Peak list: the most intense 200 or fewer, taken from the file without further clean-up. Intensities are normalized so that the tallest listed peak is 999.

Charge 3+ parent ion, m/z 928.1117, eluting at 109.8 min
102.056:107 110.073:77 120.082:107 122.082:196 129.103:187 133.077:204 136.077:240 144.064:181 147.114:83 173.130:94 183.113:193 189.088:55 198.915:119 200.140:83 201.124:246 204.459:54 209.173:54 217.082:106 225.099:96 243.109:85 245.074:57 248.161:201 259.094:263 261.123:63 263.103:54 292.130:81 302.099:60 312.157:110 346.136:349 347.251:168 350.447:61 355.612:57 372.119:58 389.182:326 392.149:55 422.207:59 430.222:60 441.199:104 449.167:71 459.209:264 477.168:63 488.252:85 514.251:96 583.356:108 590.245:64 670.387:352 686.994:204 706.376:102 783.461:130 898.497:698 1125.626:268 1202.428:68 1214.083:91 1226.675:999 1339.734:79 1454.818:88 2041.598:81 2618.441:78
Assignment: LSEEMFDEGYQNITNIDISHVVTK
Probability: 0.99
Modified residues: none
Chemical formula: C121H188N30O43S
Share of listed intensity explained: 64%
Cleavages seen: 11 of 23
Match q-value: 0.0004
Residues the ladder does not order: L1-S2, F6-I13, N15-I16, H20-V22
Assigned peaks: 102.056 [imm E], 110.073 [imm H], 120.082 [imm F], 129.103 [y1-H2O], 136.077 [imm Y], 147.114 [y1], 173.130 [a2], 183.113 [b2-H2O], 189.088 [internal-SE-CO], 201.124 [b2], 217.082 [internal-SE], 225.099 [internal-SH], 243.109 [internal-QN], 248.161 [y2], 259.094 [internal-EE], 263.103 [internal-FD], 292.130 [internal-YQ], 302.099 [internal-DEG], 312.157 [b3-H2O], 441.199 [b4-H2O], 449.167 [internal-FDEG], 459.209 [b4], 477.168 [internal-SEEM], 583.356 [y5], 590.245 [b5], 670.387 [y6], 783.461 [y7], 898.497 [y8], 1125.626 [y10], 1226.675 [y11]

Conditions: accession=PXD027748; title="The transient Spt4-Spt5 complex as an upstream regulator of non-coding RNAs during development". The sample is from Paramecium tetraurelia. The study examines the role of the Spt4-Spt5 elongation complex in germline non-coding transcription during meiosis in Paramecium tetraurelia. Cells expressing 3xFLAG-tagged Spt4mB or Spt5m, and control cells, were harvested at the start of the sexual cycle, and anti-FLAG pull-downs were analysed by mass spectrometry to identify interacting proteins. Recorded for this sample: material: whole-cell extract; time: beginning of sexual cycle (meiosis); medium: WGP medium, then starved; extract: anti-FLAG immunoprecipitate. The enzyme used for digestion was trypsin. These spectra were measured on Q Exactive.